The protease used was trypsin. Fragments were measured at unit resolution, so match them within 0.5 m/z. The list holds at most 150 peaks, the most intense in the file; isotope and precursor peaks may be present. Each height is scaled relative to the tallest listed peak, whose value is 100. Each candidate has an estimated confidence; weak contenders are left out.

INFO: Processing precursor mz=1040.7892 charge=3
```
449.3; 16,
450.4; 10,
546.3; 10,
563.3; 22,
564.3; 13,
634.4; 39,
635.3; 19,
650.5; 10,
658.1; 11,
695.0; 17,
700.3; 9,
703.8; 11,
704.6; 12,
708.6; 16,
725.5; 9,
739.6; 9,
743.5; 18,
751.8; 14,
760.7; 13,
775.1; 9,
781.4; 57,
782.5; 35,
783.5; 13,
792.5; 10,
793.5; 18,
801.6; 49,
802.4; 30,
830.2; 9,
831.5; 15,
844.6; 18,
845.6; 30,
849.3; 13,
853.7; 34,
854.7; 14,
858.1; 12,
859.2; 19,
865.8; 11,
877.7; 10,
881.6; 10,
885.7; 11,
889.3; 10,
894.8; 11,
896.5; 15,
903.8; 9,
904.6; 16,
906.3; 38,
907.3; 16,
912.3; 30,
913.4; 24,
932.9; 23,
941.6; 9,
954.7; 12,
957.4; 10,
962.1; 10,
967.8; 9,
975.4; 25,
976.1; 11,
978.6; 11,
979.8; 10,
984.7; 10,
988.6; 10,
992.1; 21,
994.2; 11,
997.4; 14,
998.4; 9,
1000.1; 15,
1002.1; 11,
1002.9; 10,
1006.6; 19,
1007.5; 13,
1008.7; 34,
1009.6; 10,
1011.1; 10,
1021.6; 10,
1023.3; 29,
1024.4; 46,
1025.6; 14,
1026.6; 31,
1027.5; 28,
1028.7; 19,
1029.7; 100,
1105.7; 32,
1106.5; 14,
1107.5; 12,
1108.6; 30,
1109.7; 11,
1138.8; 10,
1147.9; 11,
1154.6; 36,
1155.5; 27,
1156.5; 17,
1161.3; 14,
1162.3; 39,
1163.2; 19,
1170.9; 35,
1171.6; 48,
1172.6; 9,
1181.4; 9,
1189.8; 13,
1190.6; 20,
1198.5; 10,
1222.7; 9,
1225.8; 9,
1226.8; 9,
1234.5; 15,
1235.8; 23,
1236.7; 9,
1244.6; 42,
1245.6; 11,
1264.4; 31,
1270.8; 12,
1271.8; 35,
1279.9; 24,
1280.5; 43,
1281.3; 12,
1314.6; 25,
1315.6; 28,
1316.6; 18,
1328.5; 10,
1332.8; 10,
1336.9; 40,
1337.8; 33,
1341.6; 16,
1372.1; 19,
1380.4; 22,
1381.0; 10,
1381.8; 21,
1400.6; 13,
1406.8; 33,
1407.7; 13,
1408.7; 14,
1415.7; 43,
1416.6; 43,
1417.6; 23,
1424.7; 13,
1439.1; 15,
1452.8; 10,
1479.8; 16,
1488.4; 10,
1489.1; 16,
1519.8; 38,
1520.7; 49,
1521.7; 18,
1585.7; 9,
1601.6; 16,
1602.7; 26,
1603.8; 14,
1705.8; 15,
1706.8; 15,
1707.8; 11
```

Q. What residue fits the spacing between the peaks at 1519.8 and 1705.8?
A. Gap 186.0: tryptophan (W), residue mass 186.1.

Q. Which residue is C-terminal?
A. It is lysine (K).

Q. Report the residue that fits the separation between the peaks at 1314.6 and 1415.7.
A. The match is threonine (T): gap 101.1, residue mass 101.0.

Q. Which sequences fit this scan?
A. {"DFGHNTAYSLNDALWTC(+57.02)QNMFANSSQK": "99%"}

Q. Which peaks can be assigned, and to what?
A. y4 = 449.3, y5-NH3 = 546.3, y5 = 563.3, y6 = 634.4, y6 M+1 = 635.3, y7 = 781.4, y7 M+1 = 782.5, y13^2 = 801.6, b15^2 = 853.7, y14^2 = 858.1, b8 = 906.3, b8 M+1 = 907.3, y8 = 912.3, y9 = 1026.6, y10 = 1154.6, y10 M+1 = 1155.5, b20^2 = 1170.9, y20^2 = 1189.8, b22^2 = 1279.9, y11 = 1314.6, y23^2 = 1332.8, b23^2 = 1336.9, b24^2 = 1380.4, y12 = 1415.7, y12 M+1 = 1416.6, b14 = 1519.8, y13 = 1601.6, b15 = 1705.8, b15 M+1 = 1706.8